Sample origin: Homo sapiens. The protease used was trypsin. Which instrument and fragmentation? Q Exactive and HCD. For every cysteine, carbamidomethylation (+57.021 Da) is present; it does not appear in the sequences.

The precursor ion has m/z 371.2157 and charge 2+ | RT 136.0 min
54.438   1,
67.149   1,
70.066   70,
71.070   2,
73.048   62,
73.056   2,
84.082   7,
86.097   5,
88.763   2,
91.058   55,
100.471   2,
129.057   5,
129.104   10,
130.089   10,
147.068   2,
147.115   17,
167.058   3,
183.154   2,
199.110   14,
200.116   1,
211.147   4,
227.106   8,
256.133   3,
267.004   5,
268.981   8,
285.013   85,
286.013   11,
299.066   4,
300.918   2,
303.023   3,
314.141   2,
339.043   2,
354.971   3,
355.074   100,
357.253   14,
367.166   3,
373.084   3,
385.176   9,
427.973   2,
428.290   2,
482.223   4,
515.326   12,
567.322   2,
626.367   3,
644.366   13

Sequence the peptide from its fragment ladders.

The precursor is at m/z 371.2157, its charge is 2+, and its neutral mass is 740.417 Da.

y-ion series, C-terminus onward, starting at 19.018 (water plus a proton):
y1 147.115: +128.097 = K
y3 357.253: +210.138 = maybe L/I + P; order not shown
y4 428.290: +71.037 = A
y5 515.326: +87.036 = S
y6 644.366: +129.040 = E
From the last y ion to the whole peptide (MH+): 97.06 = P

b series, read from the N-terminus, beginning at a proton (1.007):
b2 227.106: +226.099 = maybe E + P; order not shown
b3 314.141: +87.035 = S
b4 385.176: +71.035 = A
b5 482.223: +97.047 = P
Spacing between the final b ion and MH+ minus water: 241.19 = maybe K + L/I; order not shown

Across the two ladders, b 482.223 to the complement of y 147.115: 113.09 = L/I

For the matched peptide, PESAPLK, the calculated mass is 740.407 Da. These steps cannot tell L from I.

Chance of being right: 0.99
Fragment matches: y1 (147.115); y3 (357.253); y4 (428.290); y5 (515.326); y6 (644.366); b2 (227.106); b3 (314.141); b4 (385.176); b5 (482.223); y1-H2O (129.104); y1-NH3 (130.089); y6-H2O (626.367); b4-H2O (367.166); a2 (199.110); int. SAP (256.133); imm. P (70.066); imm. K-NH3 (84.082); imm. L/I (86.097); imm. P M+1 (71.070)